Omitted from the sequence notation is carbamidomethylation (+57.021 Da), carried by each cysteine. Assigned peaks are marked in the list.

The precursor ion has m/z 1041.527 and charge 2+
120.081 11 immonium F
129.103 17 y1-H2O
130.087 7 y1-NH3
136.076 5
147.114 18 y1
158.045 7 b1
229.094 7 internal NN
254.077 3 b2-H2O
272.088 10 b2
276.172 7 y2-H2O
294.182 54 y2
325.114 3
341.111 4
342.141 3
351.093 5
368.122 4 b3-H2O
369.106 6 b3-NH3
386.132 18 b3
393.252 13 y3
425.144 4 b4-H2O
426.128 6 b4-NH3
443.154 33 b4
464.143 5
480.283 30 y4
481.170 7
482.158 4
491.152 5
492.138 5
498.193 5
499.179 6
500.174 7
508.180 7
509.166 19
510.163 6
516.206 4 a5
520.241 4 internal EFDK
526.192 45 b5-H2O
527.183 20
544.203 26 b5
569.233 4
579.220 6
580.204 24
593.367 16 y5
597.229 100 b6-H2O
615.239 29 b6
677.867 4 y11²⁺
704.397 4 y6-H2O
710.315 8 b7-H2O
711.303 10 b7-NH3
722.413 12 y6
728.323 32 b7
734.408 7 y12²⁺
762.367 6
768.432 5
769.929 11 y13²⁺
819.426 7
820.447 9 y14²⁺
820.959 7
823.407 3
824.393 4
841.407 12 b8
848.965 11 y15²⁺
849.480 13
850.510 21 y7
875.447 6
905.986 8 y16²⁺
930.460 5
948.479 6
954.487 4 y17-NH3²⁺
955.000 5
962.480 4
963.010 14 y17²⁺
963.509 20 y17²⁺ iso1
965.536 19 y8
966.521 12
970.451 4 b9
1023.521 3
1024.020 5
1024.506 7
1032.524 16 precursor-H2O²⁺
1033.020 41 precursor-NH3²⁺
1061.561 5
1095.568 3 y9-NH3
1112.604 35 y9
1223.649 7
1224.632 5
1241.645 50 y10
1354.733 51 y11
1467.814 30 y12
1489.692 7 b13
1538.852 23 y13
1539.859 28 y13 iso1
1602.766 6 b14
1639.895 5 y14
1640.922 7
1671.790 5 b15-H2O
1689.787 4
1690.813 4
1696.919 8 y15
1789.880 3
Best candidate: [Acetyl]-DNNGTALLEFDKELSVFK (99%)
Modified residues: acetylation on the N-terminus; Formula: C93H144N22O32; Monoisotopic mass: 2081.0317 Da; Share of listed intensity explained: 78%; Backbone bonds with an ion: 17 of 17; Protein's organism: Homo sapiens; Precursor neutral mass: 2081.039 Da; Residues the ladder does not order: none

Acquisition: The sample analysed here came from Homo sapiens. The digest was prepared with trypsin. Tandem mass spectra were obtained by HCD.